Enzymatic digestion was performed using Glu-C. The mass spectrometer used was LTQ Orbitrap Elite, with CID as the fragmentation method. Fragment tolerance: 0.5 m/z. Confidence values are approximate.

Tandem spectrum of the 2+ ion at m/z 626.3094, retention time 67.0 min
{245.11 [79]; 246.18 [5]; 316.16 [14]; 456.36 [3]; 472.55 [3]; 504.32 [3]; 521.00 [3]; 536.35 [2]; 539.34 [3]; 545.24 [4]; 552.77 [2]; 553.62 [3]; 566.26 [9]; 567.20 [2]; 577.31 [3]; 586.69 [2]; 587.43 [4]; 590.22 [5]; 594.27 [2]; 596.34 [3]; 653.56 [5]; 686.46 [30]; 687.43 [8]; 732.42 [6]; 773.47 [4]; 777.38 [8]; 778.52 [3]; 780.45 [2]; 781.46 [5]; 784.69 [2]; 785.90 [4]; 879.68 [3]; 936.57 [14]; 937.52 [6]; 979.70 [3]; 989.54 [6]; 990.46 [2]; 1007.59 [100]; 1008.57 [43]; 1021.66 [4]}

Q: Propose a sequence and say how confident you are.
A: TEKIDVSYAPE
Probability correct: 0.99

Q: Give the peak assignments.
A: y(2) at 245.11 | y(3) at 316.16 | b(4) at 472.55 | y(5) at 566.26 | y(5) isotope at 567.20 | b(5) at 587.43 | b(6) at 686.46 | b(6) isotope at 687.43 | b(7) at 773.47 | y(7) at 780.45 | b(8) at 936.57 | b(8) isotope at 937.52 | b(9)-H2O at 989.54 | b(9) at 1007.59 | b(9) isotope at 1008.57 | y(9) at 1021.66

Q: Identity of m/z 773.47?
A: m/z 773.47 is b(7): the first 7 residues (TEKIDVS), charge 1+.

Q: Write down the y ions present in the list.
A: y2, y3, y5, y7 and y9.

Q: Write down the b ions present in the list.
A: b4, b5, b6, b7, b8 and b9.